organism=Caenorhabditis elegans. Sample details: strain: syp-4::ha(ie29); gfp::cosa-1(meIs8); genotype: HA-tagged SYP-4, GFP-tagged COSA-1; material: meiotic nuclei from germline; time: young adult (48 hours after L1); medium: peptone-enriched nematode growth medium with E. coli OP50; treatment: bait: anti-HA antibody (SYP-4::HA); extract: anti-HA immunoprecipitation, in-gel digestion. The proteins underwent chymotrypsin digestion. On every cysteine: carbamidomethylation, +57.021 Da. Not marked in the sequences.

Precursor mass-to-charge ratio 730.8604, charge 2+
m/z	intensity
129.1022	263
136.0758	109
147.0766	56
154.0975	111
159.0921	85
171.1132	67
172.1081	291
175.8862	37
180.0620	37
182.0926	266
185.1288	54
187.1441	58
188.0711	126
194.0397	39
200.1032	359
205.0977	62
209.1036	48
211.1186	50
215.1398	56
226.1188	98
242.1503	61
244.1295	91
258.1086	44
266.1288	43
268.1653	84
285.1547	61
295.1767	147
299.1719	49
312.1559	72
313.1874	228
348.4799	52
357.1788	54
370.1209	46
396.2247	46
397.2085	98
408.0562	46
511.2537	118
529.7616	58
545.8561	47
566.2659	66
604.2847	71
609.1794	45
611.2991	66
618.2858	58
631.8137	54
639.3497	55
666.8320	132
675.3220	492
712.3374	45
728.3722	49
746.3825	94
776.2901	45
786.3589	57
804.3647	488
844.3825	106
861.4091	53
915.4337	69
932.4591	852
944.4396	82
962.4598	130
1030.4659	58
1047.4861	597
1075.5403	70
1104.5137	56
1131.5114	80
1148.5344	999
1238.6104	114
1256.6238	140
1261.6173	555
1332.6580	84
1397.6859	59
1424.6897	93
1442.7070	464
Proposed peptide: QALTDKEARENW [firm, 99%]
Intensity explained: 67%
Cleavages seen: 9 of 11
Organism: Caenorhabditis elegans
Cleavage: one end was not made by the enzyme
Order not shown by the fragments: R9-N11
Fragment matches:
* 159.0921 = imm. W
* 172.1081 = a2
* 182.0926 = b2-H2O
* 185.1288 = internal-AL
* 187.1441 = internal-LT-CO
* 200.1032 = b2
* 205.0977 = y1
* 215.1398 = internal-LT
* 244.1295 = internal-DK
* 295.1767 = b3-H2O
* 313.1874 = b3
* 396.2247 = b4-H2O
* 397.2085 = b4-NH3
* 511.2537 = b5-H2O
* 604.2847 = y4
* 639.3497 = b6-H2O
* 666.8320 = y11++
* 675.3220 = y5
* 786.3589 = y6-H2O
* 804.3647 = y6
* 915.4337 = y7-NH3
* 932.4591 = y7
* 1030.4659 = y8-NH3
* 1047.4861 = y8
* 1131.5114 = y9-NH3
* 1148.5344 = y9
* 1238.6104 = b11-H2O
* 1256.6238 = b11
* 1261.6173 = y10
* 1332.6580 = y11